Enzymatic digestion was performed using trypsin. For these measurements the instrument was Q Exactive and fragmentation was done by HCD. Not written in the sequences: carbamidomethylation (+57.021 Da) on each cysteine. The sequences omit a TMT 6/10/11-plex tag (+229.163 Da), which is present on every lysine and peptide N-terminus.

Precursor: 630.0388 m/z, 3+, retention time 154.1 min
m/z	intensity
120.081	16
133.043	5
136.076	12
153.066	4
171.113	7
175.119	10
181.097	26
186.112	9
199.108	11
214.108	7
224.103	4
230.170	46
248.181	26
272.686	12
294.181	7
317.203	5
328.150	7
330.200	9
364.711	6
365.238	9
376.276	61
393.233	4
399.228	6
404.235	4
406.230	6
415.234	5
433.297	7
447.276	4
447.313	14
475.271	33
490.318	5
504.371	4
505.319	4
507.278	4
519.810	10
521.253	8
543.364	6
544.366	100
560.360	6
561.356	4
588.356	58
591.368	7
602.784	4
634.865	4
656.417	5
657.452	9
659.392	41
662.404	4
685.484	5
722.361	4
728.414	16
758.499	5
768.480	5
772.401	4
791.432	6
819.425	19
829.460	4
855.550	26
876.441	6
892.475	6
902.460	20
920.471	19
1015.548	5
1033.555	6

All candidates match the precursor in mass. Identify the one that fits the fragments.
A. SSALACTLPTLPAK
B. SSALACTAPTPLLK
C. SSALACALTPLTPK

A, namely SSALACTLPTLPAK.

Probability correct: 99%
Peak identities: 133.04 = immonium C(cam) | 171.11 = internal PT-CO | 181.10 = internal PT-H2O | 199.11 = internal PT | 230.17 = whole tag | 272.69 = y3²⁺ | 317.20 = b1 | 376.28 = y1 | 404.24 = b2 | 447.28 = a3 | 447.31 = y2 | 475.27 = b3 | 544.37 = y3 | 560.36 = a4 | 588.36 = b4 | 657.45 = y4 | 659.39 = b5 | 758.50 = y5 | 791.43 = a6 | 819.43 = b6 | 855.55 = y6 | 892.48 = a7 | 902.46 = b7-H2O | 920.47 = b7 | 1015.55 = b8-H2O | 1033.56 = b8